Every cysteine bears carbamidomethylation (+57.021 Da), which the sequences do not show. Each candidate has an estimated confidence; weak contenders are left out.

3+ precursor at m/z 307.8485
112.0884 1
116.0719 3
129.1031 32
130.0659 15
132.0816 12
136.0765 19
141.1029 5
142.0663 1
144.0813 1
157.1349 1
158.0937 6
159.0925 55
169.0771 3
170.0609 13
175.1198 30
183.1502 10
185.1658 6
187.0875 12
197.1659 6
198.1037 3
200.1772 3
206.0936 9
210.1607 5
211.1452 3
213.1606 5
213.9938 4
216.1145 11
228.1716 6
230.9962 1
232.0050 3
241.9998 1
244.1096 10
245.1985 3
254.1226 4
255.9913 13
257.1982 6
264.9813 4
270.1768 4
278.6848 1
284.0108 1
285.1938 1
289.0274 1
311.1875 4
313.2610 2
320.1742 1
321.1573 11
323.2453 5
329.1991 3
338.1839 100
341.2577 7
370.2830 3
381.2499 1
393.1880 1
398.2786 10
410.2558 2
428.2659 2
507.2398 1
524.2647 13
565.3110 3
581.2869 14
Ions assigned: 175.1198 = y1; 338.1839 = y2; 524.2647 = y3; 581.2869 = y4; 228.1716 = b2; 341.2577 = b3; 398.2786 = b4; 158.0937 = y1-NH3; 320.1742 = y2-H2O; 321.1573 = y2-NH3; 507.2398 = y3-NH3; 254.1226 = y3-NH3²⁺; 210.1607 = b2-H2O; 211.1452 = b2-NH3; 323.2453 = b3-H2O; 381.2499 = b4-NH3; 200.1772 = a2; 313.2610 = a3; 370.2830 = a4; 185.1658 = internal VI-CO; 213.1606 = internal VI; 216.1145 = internal GW-CO; 244.1096 = internal GW; 112.0884 = immonium R-NH3; 136.0765 = immonium Y; 159.0925 = immonium W
Candidate: KVIGWYR [high]
Mods: none; Chemical formula: C45H68N12O9; Explained intensity: 64%; Bonds covered: 5 of 6; Neutral mass: 920.524 Da; Order taken from the database: K1-V2

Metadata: The sample originates from Homo sapiens. The proteins had been digested by trypsin. Fragmentation by HCD.